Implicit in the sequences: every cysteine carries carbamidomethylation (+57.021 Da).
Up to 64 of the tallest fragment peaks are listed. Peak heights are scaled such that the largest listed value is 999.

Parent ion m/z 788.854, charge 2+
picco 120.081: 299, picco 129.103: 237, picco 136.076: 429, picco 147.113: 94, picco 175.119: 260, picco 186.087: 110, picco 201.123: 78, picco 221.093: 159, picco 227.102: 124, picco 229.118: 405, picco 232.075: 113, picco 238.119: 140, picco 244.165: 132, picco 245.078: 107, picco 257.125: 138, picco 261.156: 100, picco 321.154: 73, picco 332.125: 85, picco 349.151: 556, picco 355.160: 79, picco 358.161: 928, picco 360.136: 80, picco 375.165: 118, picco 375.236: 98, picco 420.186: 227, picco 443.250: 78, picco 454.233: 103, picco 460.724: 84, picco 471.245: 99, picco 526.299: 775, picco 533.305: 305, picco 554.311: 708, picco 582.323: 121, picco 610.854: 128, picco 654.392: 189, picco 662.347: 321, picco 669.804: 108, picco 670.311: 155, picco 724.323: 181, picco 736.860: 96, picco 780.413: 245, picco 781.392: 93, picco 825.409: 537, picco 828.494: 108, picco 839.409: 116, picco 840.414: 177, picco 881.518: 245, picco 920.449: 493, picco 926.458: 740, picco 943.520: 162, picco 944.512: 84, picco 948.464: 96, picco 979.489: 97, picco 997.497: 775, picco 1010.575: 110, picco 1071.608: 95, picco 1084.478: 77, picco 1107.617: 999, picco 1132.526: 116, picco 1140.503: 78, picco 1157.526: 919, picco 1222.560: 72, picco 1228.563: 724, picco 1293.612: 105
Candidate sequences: {"YGQACATYESASLR": "99%"}
PTMs: only the fixed ones | Molecular formula: C66H101N19O24S | Calculated monoisotopic mass: 1575.6988 Da | Intensity explained: 45% | Protein match: Carnitine O-acetyltransferase (CRAT, P43155) | Location: 445-458 | Species: Homo sapiens | Precursor neutral mass: 1575.693 Da
Assigned peaks:
136.076 Imm-Y
175.119 y1
186.087 int(GQ)
201.123 int(SL)
221.093 b2
232.075 int(AC)
257.125 int(GQA)
321.154 a3
332.125 b3-NH3
349.151 b3
360.136 int(QAC)
375.236 y3
420.186 b4
533.305 y5
662.347 y6
669.804 y12-H2O²⁺
670.311 y12-H2O²⁺ iso1
825.409 y7
926.458 y8
979.489 y9-H2O
997.497 y9
1140.503 y10-NH3
1157.526 y10
1228.563 y11

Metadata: Sample source (organism): Homo sapiens. Sample details: run type: fraction series; strain: Hep3B; material: cells; health: hepatocellular carcinoma; method: Q Exactive, data-dependent LC-MS/MS; fraction: fraction 22. MS2 fragmentation method: HCD.